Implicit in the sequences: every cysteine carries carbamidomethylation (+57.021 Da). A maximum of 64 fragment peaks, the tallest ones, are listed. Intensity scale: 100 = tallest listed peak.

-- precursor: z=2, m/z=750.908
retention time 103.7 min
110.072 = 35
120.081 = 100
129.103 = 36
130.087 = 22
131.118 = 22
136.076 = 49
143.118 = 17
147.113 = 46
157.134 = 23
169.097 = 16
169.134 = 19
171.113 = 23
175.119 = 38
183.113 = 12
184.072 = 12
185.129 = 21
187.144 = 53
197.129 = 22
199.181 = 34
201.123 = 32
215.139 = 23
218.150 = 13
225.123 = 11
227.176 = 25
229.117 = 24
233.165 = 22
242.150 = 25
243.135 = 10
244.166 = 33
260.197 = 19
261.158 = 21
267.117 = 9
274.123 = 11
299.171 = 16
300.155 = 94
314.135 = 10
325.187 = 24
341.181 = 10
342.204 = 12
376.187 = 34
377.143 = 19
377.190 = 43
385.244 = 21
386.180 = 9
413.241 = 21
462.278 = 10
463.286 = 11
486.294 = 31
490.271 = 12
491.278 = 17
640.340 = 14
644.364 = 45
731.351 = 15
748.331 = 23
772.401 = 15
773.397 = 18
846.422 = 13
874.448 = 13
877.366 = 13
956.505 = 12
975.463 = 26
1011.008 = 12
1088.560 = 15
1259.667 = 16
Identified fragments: 147.113: y(1) +K | 260.197: y(2) +L | 486.294: y(4) +PE | 956.505: y(8) | 1259.667: y(11) +GFV | 242.150: b(2) +IQ | 299.171: b(3) +G | 129.103: y(1)-H2O | 130.087: y(1)-NH3 | 225.123: b(2)-NH3 | 120.081: F immonium
Suggested sequence: IQGFVEVNQPELK
Confidence: very high, 99%
Mods: none
Elemental formula: C68H109N17O21
Calculated monoisotopic mass: 1499.7984 Da
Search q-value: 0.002
Organism: Caenorhabditis elegans
Precursor neutral mass: 1499.801 Da

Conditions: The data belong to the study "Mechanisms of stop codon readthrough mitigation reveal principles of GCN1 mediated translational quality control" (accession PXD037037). Organisms in this study: Caenorhabditis elegans and Homo sapiens. Digestion was done with trypsin. Acquired on Q Exactive HF with HCD.